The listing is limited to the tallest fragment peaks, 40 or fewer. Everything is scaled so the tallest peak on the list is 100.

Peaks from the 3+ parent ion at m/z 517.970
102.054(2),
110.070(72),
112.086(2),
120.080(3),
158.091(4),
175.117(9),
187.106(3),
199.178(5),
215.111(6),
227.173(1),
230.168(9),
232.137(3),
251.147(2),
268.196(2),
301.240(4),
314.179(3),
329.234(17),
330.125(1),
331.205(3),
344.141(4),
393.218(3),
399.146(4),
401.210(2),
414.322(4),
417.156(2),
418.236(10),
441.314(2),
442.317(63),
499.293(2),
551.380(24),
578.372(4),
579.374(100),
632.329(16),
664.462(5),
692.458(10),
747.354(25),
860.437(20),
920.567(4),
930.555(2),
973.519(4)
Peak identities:
m/z 175.117: y1
m/z 232.137: y2
m/z 331.205: y3
m/z 418.236: y4
m/z 632.329: y6
m/z 747.354: y7
m/z 860.437: y8
m/z 973.519: y9
m/z 329.234: b1
m/z 442.317: b2
m/z 579.374: b3
m/z 692.458: b4
m/z 920.567: b6
m/z 158.091: y1-NH3
m/z 215.111: y2-NH3
m/z 314.179: y3-NH3
m/z 401.210: y4-NH3
m/z 499.293: y5-H2O
m/z 301.240: a1
m/z 414.322: a2
m/z 551.380: a3
m/z 664.462: a4
m/z 187.106: VS internal
m/z 199.178: LL-CO internal
m/z 227.173: LL internal
m/z 251.147: LH internal
m/z 330.125: DDV internal
m/z 344.141: LDD internal
m/z 417.156: DDVS internal
m/z 110.070: imm(H)
m/z 112.086: imm(R-NH3)
m/z 230.168: intact tag
Match: (tmt)-VLHLLDDVSVGR (0.99)
Chemical formula: C66[13C]4H119N18[15N]O20 | Bonds covered: 10 of 11 | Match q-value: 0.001 | Source protein: MMS19 nucleotide excision repair protein (NEMVEDRAFT_v1g212030, A7SGP8) | Position in protein: 698-709

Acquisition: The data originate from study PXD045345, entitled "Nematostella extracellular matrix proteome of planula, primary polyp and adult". The sample is from Nematostella vectensis. Conditions of this sample: material: decellularized mesoglea (extracellular matrix). Digestion: trypsin. Measured on Q Exactive.